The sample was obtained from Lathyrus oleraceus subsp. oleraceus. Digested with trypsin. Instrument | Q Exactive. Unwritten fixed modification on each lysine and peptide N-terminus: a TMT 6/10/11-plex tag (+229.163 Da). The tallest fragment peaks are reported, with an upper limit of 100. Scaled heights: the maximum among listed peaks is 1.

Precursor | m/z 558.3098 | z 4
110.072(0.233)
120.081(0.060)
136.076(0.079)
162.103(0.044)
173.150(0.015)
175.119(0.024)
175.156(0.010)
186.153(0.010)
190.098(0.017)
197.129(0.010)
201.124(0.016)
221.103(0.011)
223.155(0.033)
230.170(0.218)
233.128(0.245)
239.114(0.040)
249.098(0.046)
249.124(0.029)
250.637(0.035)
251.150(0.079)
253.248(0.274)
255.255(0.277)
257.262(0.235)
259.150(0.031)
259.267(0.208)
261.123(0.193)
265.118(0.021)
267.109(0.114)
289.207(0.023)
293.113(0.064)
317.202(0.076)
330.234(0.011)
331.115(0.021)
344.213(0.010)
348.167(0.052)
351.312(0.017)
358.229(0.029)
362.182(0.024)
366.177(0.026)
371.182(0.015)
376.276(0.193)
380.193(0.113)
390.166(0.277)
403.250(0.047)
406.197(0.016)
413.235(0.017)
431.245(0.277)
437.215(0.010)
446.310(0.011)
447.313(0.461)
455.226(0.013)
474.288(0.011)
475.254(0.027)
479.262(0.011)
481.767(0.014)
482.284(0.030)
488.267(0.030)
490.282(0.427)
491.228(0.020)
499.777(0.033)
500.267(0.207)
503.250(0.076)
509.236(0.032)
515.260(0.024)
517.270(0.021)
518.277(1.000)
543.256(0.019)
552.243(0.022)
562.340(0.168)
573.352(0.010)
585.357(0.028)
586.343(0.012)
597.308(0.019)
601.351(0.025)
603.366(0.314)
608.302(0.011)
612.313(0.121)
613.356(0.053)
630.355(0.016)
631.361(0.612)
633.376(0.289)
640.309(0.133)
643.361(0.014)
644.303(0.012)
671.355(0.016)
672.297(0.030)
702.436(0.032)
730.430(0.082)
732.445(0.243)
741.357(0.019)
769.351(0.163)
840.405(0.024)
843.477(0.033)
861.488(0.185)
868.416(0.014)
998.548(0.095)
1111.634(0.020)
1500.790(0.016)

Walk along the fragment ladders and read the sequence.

The precursor ion (m/z 558.3098, charge 4+) has a neutral mass of 2229.210 Da.

y ions in order from the C-terminus, measured from water plus a proton (19.018):
y1 376.276: +357.258 = K(+229.16)
y2 447.313: +71.037 = A
y3 562.340: +115.027 = D
y4 633.376: +71.036 = A
y5 732.445: +99.069 = V
y6 861.488: +129.043 = E
y7 998.548: +137.060 = H
y8 1111.634: +113.086 = L/I
y? 1500.790: +389.156 = an unread stretch
Interval from the last y ion to the full peptide (MH+): 729.43 = an unread stretch

In the b series, reading runs from the N-terminus and begins at a proton (1.007):
b1 317.202: +316.195 = S with the terminal +229.16
b2 431.245: +114.043 = N
b3 518.277: +87.032 = S
b4 631.361: +113.084 = L/I
b5 730.430: +99.069 = V

Result: SNSLV[389.156]LHEVADAK, incomplete where a mass is shown. I and L are not distinguished.

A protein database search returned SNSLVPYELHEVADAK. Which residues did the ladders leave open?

The gap of 389.156 is PYE, calculated 389.159.
Calculated mass 2229.205 Da; observed 2229.210 Da.

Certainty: near certain
Peak assignments: 110.072 is Imm-H; 136.076 is Imm-Y; 197.129 is int VP; 201.124 is int SL; 223.155 is int LH-CO; 230.170 is whole tag; 233.128 is int PY-CO; 239.114 is int HE-CO; 249.098 is int HE-H2O; 251.150 is int LH; 261.123 is int PY; 265.118 is int YE-CO; 267.109 is int HE; 289.207 is a1; 293.113 is int YE; 317.202 is b1; 348.167 is int HEV-H2O; 362.182 is int ELH-H2O; 366.177 is int HEV; 376.276 is y1; 380.193 is int ELH; 390.166 is int PYE; 403.250 is a2; 406.197 is int YEL; 413.235 is b2-H2O; 431.245 is b2; 437.215 is int HEVA; 447.313 is y2; 479.262 is y15^4; 490.282 is a3; 499.777 is y7^2; 500.267 is b3-H2O; 503.250 is int PYEL; 509.236 is int ELHE; 518.277 is b3; 543.256 is int YELH; 562.340 is y3; 603.366 is a4; 613.356 is b4-H2O; 631.361 is b4; 633.376 is y4; 640.309 is int PYELH; 702.436 is a5; 730.430 is b5; 732.445 is y5; 769.351 is int PYELHE; 843.477 is y6-H2O; 861.488 is y6; 998.548 is y7; 1111.634 is y8; 1500.790 is y11